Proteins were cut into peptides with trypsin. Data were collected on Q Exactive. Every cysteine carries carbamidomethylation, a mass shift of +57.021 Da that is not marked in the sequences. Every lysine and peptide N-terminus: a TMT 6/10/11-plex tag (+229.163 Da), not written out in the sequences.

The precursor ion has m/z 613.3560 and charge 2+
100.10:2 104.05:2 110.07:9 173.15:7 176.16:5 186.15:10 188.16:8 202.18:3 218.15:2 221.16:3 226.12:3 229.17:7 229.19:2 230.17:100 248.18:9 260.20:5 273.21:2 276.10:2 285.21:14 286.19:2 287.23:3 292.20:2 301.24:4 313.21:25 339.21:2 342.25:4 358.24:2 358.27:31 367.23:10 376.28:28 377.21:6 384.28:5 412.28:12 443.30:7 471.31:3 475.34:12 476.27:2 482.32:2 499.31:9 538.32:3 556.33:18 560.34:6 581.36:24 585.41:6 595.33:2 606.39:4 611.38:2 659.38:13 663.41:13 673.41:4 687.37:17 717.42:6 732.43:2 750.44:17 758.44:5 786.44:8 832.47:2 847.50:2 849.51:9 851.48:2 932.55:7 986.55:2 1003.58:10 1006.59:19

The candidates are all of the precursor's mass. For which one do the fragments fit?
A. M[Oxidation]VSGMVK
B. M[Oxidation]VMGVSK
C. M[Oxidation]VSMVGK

A
Match counts for b and y ions: 8 for A, 5 for B and 6 for C.

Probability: 99%
Annotation: 230.17 = intact tag, 358.27 = y1-18, 376.28 = y1, 581.36 = parent-64^2, 556.33 = b4-64, 687.37 = b5-64, 750.44 = y5, 663.41 = y4, 475.34 = y2, 412.28 = b2-64, 849.51 = y6, 499.31 = b3-64, 786.44 = b6-64, 377.21 = b1, 606.39 = y3, 732.43 = y5-18, 832.47 = y6-17, 476.27 = b2